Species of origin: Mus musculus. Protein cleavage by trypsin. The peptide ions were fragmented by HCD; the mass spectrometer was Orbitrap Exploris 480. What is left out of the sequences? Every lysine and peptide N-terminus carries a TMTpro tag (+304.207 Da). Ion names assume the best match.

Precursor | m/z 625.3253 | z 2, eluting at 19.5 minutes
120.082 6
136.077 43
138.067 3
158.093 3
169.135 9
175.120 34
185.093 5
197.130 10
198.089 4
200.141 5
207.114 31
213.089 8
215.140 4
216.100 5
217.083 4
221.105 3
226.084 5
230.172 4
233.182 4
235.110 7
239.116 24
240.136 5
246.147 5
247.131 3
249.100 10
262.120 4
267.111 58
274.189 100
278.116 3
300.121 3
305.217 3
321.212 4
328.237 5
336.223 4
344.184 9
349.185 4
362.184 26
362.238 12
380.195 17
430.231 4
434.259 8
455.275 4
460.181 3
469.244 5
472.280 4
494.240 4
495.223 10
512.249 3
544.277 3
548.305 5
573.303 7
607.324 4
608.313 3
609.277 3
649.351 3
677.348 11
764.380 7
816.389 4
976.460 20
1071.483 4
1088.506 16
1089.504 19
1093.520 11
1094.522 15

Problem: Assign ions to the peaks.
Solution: [(175.120, "y1"), (274.189, "y2"), (573.303, "y5"), (816.389, "y7"), (434.259, "b1"), (548.305, "b2"), (677.348, "b3"), (764.380, "b4"), (976.460, "b6"), (158.093, "y1-NH3"), (469.244, "y4-NH3"), (649.351, "a3"), (300.121, "internal SPD"), (305.217, "cleaved tag")]

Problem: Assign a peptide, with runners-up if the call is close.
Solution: ENESPDVR (confidence 0.98)

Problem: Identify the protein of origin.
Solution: THO complex subunit 1 (Thoc1, Q8R3N6), residues 557 to 564.

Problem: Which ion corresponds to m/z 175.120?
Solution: The ion y1 gives the peak at m/z 175.120; it corresponds to the last residue (R), charge 1+.

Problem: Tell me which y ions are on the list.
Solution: y1, y2, y5 and y7.